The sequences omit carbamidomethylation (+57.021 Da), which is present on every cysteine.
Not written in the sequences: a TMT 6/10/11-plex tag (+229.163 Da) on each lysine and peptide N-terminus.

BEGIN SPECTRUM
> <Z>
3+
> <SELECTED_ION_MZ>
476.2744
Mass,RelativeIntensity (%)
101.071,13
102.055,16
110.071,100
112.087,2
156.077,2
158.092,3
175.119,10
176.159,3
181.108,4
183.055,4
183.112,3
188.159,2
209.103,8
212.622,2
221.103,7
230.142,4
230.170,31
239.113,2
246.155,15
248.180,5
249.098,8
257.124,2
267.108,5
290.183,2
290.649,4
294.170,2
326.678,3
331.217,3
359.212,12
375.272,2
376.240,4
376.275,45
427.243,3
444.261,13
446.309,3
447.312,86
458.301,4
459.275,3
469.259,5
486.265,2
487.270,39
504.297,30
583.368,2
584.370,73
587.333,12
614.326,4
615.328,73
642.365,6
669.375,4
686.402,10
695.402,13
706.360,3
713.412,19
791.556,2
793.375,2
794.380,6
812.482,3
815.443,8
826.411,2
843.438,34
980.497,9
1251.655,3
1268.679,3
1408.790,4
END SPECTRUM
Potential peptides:
- EQQVEHAK	99%
Chemical formula: C56[13C]8H105N15[15N]2O19; Mass error: +2.2 ppm; Share of listed intensity explained: 77%; Protein: SWIRM domain-containing protein (NEMVEDRAFT_v1g105193, A7S5A0); Order taken from the database: none
Fragment annotation: 376.275 y1, 447.312 y2, 584.370 y3, 713.412 y4, 812.482 y5, 359.212 b1, 487.270 b2, 615.328 b3, 843.438 b5, 980.497 b6, 695.402 y4-H2O, 469.259 b2-H2O, 826.411 b5-NH3, 331.217 a1, 459.275 a2, 587.333 a3, 815.443 a5, 181.108 int HA-CO, 209.103 int HA, 239.113 int EH-CO, 249.098 int EH-H2O, 257.124 int QQ, 267.108 int EH, 101.071 immonium Q, 102.055 immonium E, 110.071 immonium H, 230.170 whole tag

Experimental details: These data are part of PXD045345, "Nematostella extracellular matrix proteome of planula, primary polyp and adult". The sample was obtained from Nematostella vectensis. Digestion enzyme: trypsin. The peptides were measured on Q Exactive.